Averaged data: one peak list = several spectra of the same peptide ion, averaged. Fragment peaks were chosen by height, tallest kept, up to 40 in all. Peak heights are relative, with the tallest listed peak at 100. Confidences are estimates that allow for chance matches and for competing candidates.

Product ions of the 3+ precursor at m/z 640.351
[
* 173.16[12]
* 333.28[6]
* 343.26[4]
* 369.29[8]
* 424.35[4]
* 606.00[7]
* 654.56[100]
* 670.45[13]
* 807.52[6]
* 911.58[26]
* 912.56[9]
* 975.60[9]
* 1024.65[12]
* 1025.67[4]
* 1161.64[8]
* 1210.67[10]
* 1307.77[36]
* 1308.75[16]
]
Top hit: GALSIAVPGEIAGLHEAWK (very likely)
Theoretical neutral mass: 1918.0312 Da; Residues the ladder does not order: G1-V7, G9-E10, A12-L14, H15-A17, W18-K19
Interpreted peaks: 333.28 is y_2; 670.45 is y_5; 911.58 is y_8; 1024.65 is y_9; 1210.67 is y_11; 606.00 is y_11++; 1307.77 is y_12; 654.56 is y_12++; 424.35 is b_5-H2O; 912.56 is y_8 isotope; 1025.67 is y_9 isotope; 1308.75 is y_12 isotope

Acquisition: Species sampled: Zea mays. MS/MS fragmentation: HCD. Fragment masses are of low resolution, good to about 0.5 m/z.